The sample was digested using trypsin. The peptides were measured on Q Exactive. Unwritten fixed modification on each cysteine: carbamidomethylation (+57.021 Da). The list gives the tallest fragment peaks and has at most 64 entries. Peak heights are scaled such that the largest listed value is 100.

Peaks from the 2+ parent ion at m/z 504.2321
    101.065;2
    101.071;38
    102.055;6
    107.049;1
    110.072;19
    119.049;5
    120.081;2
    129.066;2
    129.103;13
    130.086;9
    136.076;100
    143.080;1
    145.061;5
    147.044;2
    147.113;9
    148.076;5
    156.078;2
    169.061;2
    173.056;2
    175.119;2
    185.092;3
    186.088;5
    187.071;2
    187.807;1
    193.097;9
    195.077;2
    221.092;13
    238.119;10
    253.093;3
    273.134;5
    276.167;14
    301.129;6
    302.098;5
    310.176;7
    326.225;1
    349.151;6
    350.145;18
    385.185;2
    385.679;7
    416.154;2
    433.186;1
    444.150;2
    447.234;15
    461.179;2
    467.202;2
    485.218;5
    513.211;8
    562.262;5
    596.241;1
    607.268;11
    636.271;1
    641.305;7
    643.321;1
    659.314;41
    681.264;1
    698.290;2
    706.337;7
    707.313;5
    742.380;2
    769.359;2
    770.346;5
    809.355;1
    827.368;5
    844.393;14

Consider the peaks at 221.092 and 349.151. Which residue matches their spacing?
The residue mass of glutamine (Q) is 128.059, which matches the gap of 128.059.

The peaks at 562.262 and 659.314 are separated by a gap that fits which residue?
The difference is 97.052, which corresponds to proline (P), residue mass 97.053.

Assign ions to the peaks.
* 147.113 = y_1
* 310.176 = y_2
* 447.234 = y_3
* 562.262 = y_4
* 659.314 = y_5
* 844.393 = y_7
* 221.092 = b_2
* 349.151 = b_3
* 698.290 = b_6
* 129.103 = y_1-H2O
* 130.086 = y_1-NH3
* 641.305 = y_5-H2O
* 769.359 = y_6-H2O
* 770.346 = y_6-NH3
* 385.185 = y_6-H2O²⁺
* 385.679 = y_6-NH3²⁺
* 827.368 = y_7-NH3
* 681.264 = b_6-NH3
* 193.097 = a_2
* 186.088 = internal GQ
* 253.093 = internal DH
* 273.134 = internal HY-CO
* 301.129 = internal HY
* 350.145 = internal PDH
* 416.154 = internal DHY
* 513.211 = internal PDHY
* 101.071 = immonium Q
* 110.072 = immonium H
* 136.076 = immonium Y

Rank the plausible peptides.
YGQPDHYK [0.99]

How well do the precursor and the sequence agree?
Against the calculated m/z of 504.2327, the error is -1.2 ppm.

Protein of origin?
Neutral metalloproteinase (A0A173FE45), residues 449 to 456.